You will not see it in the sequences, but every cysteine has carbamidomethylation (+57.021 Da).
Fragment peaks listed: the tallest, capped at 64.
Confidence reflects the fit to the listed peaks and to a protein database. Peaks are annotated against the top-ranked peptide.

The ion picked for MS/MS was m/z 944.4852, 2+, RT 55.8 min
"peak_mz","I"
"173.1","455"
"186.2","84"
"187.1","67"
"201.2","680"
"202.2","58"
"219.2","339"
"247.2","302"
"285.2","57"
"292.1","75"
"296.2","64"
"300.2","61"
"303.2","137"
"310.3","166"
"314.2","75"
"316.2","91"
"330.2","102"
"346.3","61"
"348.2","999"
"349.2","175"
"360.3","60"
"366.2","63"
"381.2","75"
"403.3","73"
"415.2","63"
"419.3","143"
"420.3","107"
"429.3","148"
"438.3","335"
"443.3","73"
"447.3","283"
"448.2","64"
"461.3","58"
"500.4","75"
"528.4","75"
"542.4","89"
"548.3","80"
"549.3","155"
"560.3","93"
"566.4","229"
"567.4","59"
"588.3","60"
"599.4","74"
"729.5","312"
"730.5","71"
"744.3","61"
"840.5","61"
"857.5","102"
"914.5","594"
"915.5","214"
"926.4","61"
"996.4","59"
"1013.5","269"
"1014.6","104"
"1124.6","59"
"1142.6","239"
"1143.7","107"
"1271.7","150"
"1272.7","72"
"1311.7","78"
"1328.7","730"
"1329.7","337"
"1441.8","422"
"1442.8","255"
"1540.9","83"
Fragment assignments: 310.3 y2; 381.2 y3; 438.3 y4; 566.4 y5; 729.5 y6; 857.5 y7; 914.5 y8; 1013.5 y9; 1142.6 y10; 1271.7 y11; 1328.7 y12; 1441.8 y13; 1540.9 y14; 201.2 b2; 348.2 b3; 447.3 b4; 560.3 b5; 292.1 y2-H2O; 548.3 y5-H2O; 549.3 y5-NH3; 840.5 y7-NH3; 1124.6 y10-H2O; 1311.7 y12-NH3; 330.2 b3-H2O; 429.3 b4-H2O; 542.4 b5-H2O; 599.4 b6-H2O; 173.1 a2; 419.3 a4; 448.2 b4 isotope; 567.4 y5 isotope; 730.5 y6 isotope; 915.5 y8 isotope; 1014.6 y9 isotope; 1143.7 y10 isotope; 1272.7 y11 isotope; 1329.7 y12 isotope; 1442.8 y13 isotope
First choice: TVFVLGEEVGQYQGAYK
ID confidence: 99%
Calculated monoisotopic mass: 1886.9414 Da | Matched intensity: 78% | Backbone bonds with an ion: 14 of 16 | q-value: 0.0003 | Protein match: Pyruvate dehydrogenase E1 component subunit beta (Tb03.30P12.440, Q57ZD2) | Residues: 42-58 | Organism: Trypanosoma brucei | Neutral mass: 1886.956 Da | Order not fixed by the main ion series: T1-V2, Y16-K17

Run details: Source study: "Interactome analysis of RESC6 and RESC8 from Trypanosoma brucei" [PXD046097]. organism=Trypanosoma brucei. The sample: strain: procyclic form 29-13; material: mitochondrial extract; extract: streptavidin pulldown of biotinylated proteins; genotype: RESC8-TurboID, RESC14 RNAi. Proteins were digested with trypsin. Mass spectrometer: Orbitrap Fusion Lumos. Fragmentation method: HCD. Expect fragment mass errors of up to 0.5 m/z.